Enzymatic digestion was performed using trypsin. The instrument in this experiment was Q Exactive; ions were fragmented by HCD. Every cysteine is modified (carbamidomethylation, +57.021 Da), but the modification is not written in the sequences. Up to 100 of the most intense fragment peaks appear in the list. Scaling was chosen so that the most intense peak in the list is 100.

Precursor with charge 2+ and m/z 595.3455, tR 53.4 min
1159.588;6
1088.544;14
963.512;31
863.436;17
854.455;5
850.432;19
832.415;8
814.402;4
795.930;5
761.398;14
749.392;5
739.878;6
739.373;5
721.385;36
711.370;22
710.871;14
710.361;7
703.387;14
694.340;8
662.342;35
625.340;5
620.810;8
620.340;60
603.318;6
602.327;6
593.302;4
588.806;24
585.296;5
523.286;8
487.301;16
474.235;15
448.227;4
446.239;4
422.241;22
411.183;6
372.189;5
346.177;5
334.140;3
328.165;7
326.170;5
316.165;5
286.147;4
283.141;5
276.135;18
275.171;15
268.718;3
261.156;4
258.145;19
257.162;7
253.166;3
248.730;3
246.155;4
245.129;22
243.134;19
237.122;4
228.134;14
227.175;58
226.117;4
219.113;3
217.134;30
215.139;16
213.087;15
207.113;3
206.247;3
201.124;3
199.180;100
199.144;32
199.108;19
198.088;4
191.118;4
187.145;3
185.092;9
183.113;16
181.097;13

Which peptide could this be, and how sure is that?
1. LLLETPTFQK: 99%

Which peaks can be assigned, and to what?
int TP-H2O 181.097, int TP 199.108, a2 199.180, int LE-CO 215.139, b2 227.175, int LE 243.134, y2-H2O 257.162, y2-NH3 258.145, y2 275.171, int FQ 276.135, int PTF-H2O 328.165, int PTF 346.177, y3 422.241, int PTFQ 474.235, y4 523.286, y5-H2O 602.327, y5-NH3 603.318, y5 620.340, y6 721.385, y7-H2O 832.415, y7 850.432, y8 963.512
Likely co-fragmented peptide: DPLNFDALQR (2+), giving b2 213.087, b3 326.170, y4 487.301, y6 749.392, y7 863.436